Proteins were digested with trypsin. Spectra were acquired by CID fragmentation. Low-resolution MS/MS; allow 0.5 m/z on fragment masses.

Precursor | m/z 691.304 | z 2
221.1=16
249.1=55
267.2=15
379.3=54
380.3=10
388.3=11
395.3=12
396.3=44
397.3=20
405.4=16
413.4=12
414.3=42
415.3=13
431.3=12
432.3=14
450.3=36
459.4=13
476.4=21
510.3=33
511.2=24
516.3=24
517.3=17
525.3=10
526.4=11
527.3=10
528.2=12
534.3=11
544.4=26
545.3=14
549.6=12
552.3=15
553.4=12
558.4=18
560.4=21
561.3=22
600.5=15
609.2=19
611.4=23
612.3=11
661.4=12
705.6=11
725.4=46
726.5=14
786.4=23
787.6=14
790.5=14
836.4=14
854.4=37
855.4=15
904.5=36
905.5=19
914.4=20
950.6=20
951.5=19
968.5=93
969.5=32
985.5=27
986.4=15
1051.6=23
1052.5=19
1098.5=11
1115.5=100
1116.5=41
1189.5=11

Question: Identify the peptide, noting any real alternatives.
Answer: EHFNEM(+15.99)QAGFR
Probability: 99%

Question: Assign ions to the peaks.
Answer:
| m/z | ion |
|---|---|
| 249.1 | b2-H2O |
| 267.2 | b2 |
| 379.3 | y3 |
| 380.3 | y3 M+1 |
| 396.3 | b3-H2O |
| 414.3 | b3 |
| 415.3 | b3 M+1 |
| 432.3 | y4-H2O |
| 450.3 | y4 |
| 510.3 | b4-H2O |
| 528.2 | b4 |
| 558.4 | y9++ |
| 561.3 | y5-NH3 |
| 725.4 | y6 |
| 726.5 | y6 M+1 |
| 786.4 | b6-H2O |
| 836.4 | y7-H2O |
| 854.4 | y7 |
| 855.4 | y7 M+1 |
| 914.4 | b7-H2O |
| 968.5 | y8 |
| 969.5 | y8 M+1 |
| 985.5 | b8-H2O |
| 1115.5 | y9 |
| 1116.5 | y9 M+1 |
| 1189.5 | b10-H2O |

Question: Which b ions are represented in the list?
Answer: b2, b3 and b4.

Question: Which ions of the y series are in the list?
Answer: y3, y4, y6, y7, y8 and y9.

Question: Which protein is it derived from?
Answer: Uncharacterized protein (B9G79_16645, A0A1Z3NC78, Bdellovibrio bacteriovorus), residues 303 to 313; it is shared, with other genes numbering 3.

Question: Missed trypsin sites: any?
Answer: No site was missed.